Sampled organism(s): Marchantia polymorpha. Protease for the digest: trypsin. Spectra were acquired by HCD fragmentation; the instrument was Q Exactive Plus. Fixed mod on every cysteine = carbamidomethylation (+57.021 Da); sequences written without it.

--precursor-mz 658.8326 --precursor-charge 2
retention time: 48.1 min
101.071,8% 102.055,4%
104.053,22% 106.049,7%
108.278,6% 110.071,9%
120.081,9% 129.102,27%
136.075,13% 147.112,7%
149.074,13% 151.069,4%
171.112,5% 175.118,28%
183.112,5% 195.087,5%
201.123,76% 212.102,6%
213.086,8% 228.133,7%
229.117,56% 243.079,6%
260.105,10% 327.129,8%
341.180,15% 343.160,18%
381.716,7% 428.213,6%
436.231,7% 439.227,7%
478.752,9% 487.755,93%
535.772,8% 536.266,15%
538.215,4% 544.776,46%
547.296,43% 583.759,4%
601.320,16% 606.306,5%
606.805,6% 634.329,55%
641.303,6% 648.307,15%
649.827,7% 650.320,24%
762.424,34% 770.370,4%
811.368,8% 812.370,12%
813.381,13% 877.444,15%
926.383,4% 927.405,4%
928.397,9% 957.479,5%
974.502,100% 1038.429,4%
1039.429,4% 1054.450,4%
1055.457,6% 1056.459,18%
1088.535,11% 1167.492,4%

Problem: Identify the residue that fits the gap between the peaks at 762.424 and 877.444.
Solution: Measured gap 115.020 versus residue mass 115.027: a match to aspartate (D).

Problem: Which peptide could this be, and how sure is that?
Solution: DLNPDKSPFQR
Certainty: near certain, 99%

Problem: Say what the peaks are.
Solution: 974.50 -> y8 | 487.76 -> y8(2+) | 201.12 -> a2 | 229.12 -> b2 | 634.33 -> y5 | 544.78 -> y9(2+) | 547.30 -> y4 | 762.42 -> y6 | 175.12 -> y1 | 650.32 -> p-NH3(2+) | 343.16 -> b3 | 601.32 -> y10(2+) | 536.27 -> y9-NH3(2+) | 877.44 -> y7 | 341.18 -> internal-PDK | 1088.54 -> y9 | 478.75 -> y8-H2O(2+) | 120.08 -> Imm-F | 535.77 -> y9-H2O(2+) | 101.07 -> Imm-Q | 213.09 -> internal-PD | 327.13 -> internal-NPD | 228.13 -> internal-LN | 439.23 -> y7(2+) | 381.72 -> y6(2+) | 649.83 -> p-H2O(2+) | 428.21 -> internal-PDKS | 212.10 -> internal-NP | 957.48 -> y8-NH3 | 770.37 -> b7 | 538.22 -> b5-NH3
Probably co-isolated: MQQDYPDNFR, charge 2, m/z 657.28; its peaks: 260.11 -> b2 | 436.23 -> y3 | 648.31 -> y5 | 811.37 -> y6 | 1054.45 -> y8